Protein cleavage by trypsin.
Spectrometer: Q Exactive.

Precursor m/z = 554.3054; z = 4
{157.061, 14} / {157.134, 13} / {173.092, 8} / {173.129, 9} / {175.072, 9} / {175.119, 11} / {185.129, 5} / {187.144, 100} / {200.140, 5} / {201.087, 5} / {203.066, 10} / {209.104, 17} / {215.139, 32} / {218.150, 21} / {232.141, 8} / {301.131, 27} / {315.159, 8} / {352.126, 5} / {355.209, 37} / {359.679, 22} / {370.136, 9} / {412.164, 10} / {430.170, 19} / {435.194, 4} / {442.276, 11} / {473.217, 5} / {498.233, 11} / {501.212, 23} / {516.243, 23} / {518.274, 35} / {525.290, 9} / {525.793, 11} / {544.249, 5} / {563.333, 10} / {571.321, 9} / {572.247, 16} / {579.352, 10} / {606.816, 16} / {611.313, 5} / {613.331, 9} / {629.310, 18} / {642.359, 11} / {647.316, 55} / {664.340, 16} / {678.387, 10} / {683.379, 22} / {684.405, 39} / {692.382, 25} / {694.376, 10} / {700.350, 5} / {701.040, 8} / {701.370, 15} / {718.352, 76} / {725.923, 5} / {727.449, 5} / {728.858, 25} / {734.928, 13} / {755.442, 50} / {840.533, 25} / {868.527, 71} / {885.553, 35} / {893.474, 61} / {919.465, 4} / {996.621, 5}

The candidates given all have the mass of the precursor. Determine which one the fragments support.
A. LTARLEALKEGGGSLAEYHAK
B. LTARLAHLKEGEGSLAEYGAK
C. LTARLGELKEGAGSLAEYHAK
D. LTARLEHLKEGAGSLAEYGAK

Answer: A
Tally of matched b and y ions: 15 for A, 4 for B, 10 for C and 5 for D.

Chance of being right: 0.99
Labelled peaks: {"int AL-CO": 157.134, "int TA": 173.092, "int AL": 185.129, "a2": 187.144, "y2-H2O": 200.140, "int EA": 201.087, "int HA": 209.104, "b2": 215.139, "y2": 218.150, "int YH": 301.131, "y5-H2O^2+": 315.159, "y3": 355.209, "y6^2+": 359.679, "int EYH-H2O": 412.164, "int EYH": 430.170, "b4": 442.276, "int AEYH": 501.212, "y4": 518.274, "b10^2+": 563.333, "y5-H2O": 629.310, "y5": 647.316, "b14-H2O^2+": 683.379, "b6": 684.405, "b14^2+": 692.382, "y20^3+": 701.040, "y20^3+ isotope": 701.370, "y6": 718.352, "a7": 727.449, "b7": 755.442, "a8": 840.533, "b8": 868.527, "b9": 996.621}